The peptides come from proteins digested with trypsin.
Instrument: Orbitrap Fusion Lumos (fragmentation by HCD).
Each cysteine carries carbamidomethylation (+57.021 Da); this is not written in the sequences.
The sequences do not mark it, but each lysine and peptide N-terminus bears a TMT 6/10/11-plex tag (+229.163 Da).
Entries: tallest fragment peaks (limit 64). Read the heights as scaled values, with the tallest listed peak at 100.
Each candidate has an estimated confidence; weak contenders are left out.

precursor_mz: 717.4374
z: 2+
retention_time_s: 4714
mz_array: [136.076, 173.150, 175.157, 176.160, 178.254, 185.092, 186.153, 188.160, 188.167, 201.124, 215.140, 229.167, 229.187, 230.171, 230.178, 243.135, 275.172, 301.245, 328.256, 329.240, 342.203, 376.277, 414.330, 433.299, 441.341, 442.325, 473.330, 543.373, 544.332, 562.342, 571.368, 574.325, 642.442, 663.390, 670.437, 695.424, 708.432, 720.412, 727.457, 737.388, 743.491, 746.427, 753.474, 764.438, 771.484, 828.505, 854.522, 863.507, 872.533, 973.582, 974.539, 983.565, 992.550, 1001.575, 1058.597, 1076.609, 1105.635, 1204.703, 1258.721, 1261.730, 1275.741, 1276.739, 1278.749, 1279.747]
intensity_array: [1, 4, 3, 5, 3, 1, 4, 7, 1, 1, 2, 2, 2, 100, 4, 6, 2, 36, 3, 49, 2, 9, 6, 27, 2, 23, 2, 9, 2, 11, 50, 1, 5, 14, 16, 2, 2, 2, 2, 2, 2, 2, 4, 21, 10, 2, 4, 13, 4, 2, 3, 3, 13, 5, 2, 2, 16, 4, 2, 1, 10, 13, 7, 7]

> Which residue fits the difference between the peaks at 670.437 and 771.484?
The interval measures 101.047 and matches threonine (T), residue mass 101.048.

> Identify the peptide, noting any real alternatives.
VIEVTTEGK (prob. 99%)

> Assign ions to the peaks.
| m/z | ion |
|---|---|
| 376.277 | y1 |
| 433.299 | y2 |
| 562.342 | y3 |
| 663.390 | y4 |
| 764.438 | y5 |
| 863.507 | y6 |
| 992.550 | y7 |
| 1105.635 | y8 |
| 329.240 | b1 |
| 442.325 | b2 |
| 571.368 | b3 |
| 670.437 | b4 |
| 771.484 | b5 |
| 872.533 | b6 |
| 1001.575 | b7 |
| 1058.597 | b8 |
| 544.332 | y3-H2O |
| 746.427 | y5-H2O |
| 974.539 | y7-H2O |
| 753.474 | b5-H2O |
| 854.522 | b6-H2O |
| 983.565 | b7-H2O |
| 301.245 | a1 |
| 414.330 | a2 |
| 543.373 | a3 |
| 642.442 | a4 |
| 743.491 | a5 |
| 973.582 | a7 |
| 708.432 | prec-H2O++ |
| 201.124 | int(VT) |
| 215.140 | int(IE-CO) |
| 243.135 | int(IE) |
| 342.203 | int(IEV) |
| 230.171 | intact tag |

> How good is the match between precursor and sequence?
Theoretical m/z = 717.4344, thus error = +4.2 ppm.

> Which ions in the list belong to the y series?
y1, y2, y3, y4, y5, y6, y7 and y8.